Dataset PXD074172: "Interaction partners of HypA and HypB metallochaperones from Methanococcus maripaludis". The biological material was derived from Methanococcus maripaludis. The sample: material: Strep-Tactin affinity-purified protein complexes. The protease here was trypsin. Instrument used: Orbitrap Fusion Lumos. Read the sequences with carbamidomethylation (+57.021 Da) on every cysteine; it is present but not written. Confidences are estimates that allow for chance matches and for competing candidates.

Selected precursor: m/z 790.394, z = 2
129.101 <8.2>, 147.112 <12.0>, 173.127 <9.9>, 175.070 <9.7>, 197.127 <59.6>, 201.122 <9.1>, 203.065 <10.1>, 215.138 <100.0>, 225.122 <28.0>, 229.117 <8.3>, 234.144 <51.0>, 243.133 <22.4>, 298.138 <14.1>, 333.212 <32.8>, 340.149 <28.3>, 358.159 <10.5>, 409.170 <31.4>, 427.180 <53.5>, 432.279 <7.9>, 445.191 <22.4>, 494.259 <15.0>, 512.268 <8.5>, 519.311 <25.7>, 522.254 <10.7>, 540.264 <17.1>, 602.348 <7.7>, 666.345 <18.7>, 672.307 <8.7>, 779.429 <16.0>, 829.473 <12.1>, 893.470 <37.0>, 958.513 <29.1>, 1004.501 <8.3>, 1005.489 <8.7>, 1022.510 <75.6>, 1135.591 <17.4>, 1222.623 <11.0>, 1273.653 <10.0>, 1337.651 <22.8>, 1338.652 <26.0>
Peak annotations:
- y1 +K, 147.112
- y2 +S, 234.144
- y3 +V, 333.212
- y4 +V, 432.279
- y5 +S, 519.311
- y6 +M(ox), 666.345
- y7 +L, 779.429
- y8 +N, 893.470
- y9 +E, 1022.510
- y10 +I, 1135.591
- y11 +S, 1222.623
- y12 +D, 1337.651
- b2 +EI, 243.133
- b3 +D, 358.159
- b4 +S, 445.191
- y1-H2O, 129.101
- y6-CH4SO, 602.348
- y8-CH4SO, 829.473
- y9-CH4SO, 958.513
- y9-H2O, 1004.501
- y9-NH3, 1005.489
- y12-CH4SO, 1273.653
- b2-H2O, 225.122
- b3-H2O, 340.149
- b4-H2O, 427.180
- b5-H2O, 540.264
- a2, 215.138
- int SI-CO, 173.127
- int DS-CO, 175.070
- int SI, 201.122
- int DS, 203.065
- int ID, 229.117
- y12 isotope, 1338.652
Interpretation: EIDSIENLM(ox)SVVSK 99%
PTMs: oxidation on M9
Elemental formula: C66H114N16O26S
Theoretical neutral mass: 1578.7811 Da
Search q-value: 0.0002
Measured neutral mass: 1578.773 Da
Residues the ladder does not order: E1-I2